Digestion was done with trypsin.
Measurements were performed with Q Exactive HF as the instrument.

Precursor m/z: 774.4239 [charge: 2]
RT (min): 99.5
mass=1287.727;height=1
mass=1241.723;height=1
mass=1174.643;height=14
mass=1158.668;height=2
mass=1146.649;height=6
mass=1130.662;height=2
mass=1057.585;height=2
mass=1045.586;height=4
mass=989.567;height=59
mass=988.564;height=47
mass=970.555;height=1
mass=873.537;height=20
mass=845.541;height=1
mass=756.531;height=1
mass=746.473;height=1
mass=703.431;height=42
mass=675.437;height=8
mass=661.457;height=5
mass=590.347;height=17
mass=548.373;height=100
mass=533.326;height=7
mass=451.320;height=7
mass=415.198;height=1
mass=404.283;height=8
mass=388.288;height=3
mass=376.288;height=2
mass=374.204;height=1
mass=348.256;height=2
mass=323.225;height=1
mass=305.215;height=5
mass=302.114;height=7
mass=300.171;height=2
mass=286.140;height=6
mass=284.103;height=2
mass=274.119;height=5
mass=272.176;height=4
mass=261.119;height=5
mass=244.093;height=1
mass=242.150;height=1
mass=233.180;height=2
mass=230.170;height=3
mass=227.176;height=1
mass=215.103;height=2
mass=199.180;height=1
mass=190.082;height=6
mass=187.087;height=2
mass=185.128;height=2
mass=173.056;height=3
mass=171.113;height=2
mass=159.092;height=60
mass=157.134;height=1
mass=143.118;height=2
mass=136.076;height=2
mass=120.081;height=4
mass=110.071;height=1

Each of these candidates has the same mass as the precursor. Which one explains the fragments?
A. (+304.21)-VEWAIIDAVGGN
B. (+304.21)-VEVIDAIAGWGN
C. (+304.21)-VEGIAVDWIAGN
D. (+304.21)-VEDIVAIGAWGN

Answer: C

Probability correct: 99%
Peak annotations:
ion	m/z
int. GI-CO	143.118
int. IA-CO	157.134
W immonium	159.092
int. GI	171.113
y2-NH3	173.056
int. IA	185.128
y2	190.082
int. VD	215.103
int. GIA	242.150
y3-NH3	244.093
y3	261.119
int. WI-CO	272.176
int. DW-CO	274.119
int. AVD	286.140
int. WI	300.171
int. DW	302.114
tag ion	305.215
y4	374.204
a1	376.288
b1	404.283
int. DWI	415.198
b2	533.326
b3	590.347
a4	675.437
b4	703.431
a6	845.541
b6	873.537
b7-H2O	970.555
b7	988.564
a8	1146.649
b8	1174.643
b9	1287.727